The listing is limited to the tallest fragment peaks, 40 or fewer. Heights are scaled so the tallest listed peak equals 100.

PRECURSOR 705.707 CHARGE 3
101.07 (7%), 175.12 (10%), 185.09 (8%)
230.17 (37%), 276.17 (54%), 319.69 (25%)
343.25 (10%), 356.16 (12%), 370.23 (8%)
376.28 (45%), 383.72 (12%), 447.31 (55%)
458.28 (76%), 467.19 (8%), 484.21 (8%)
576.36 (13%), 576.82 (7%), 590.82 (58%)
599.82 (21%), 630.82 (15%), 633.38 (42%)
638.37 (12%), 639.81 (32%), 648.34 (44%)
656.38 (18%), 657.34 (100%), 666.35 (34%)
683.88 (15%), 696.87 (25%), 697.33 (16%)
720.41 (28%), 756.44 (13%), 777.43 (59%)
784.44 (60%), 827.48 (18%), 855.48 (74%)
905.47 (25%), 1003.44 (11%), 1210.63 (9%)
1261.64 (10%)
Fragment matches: 376.28 (y1) | 447.31 (y2) | 576.36 (y3) | 633.38 (y4) | 720.41 (y5) | 777.43 (y6) | 630.82 (y11^2+) | 343.25 (b1) | 458.28 (b2) | 656.38 (b4) | 784.44 (b5) | 855.48 (b6) | 1210.63 (b10) | 638.37 (b4-18) | 756.44 (a5) | 827.48 (a6) | 185.09 (int PS) | 356.16 (int PSGN) | 484.21 (int PSGNQ) | 101.07 (immonium Q) | 230.17 (tag ion)
Call: (tmt)-LDPTQAPSGNQGSGEAK(tmt) - confident
Explained intensity: 55%
Backbone bonds with an ion: 12 of 16
Organism: Mus musculus
Precursor neutral mass: 2114.099 Da
Residues the ladder does not order: P3-T4, P7-N10

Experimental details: The sample was prepared from Mus musculus. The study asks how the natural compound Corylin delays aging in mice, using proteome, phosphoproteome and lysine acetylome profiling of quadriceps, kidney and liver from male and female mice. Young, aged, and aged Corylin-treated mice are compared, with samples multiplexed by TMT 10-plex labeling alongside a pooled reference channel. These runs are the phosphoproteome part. Sample details: strain: C57BL/6J; material: quadriceps muscle; extract: TiO2 phosphopeptide enrichment (acetyl-lysine flow-through); sex: female; mixed groups: young, aged, aged + Corylin, pooled reference. Digestion protease: trypsin. Measured on Orbitrap Fusion Lumos.